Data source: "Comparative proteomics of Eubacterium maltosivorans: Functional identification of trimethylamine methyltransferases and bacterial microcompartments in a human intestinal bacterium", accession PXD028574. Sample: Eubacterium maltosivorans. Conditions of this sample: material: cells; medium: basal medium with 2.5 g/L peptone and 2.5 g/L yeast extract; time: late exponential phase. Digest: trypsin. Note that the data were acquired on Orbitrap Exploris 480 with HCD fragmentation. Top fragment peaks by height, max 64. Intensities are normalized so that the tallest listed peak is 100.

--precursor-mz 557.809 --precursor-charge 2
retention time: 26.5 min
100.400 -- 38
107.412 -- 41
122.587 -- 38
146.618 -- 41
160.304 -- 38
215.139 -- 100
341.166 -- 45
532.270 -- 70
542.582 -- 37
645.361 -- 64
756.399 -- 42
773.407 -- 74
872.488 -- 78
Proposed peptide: EIVQLLEDR
P(correct): 0.99
PTMs: none | Theoretical neutral mass: 1113.6030 Da | Explained intensity: 61% | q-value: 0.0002 | Protein: Acetylglutamate kinase (argB, A0A4P9C716) | Protein positions: 114-122 | Protein's organism: Eubacterium maltosivorans | Observed mass: 1113.603 Da | Order not shown by the fragments: E1-I2, L6-R9
Fragment annotation: y4 (532.270), y5 (645.361), y6 (773.407), y7 (872.488), y6-NH3 (756.399), a2 (215.139)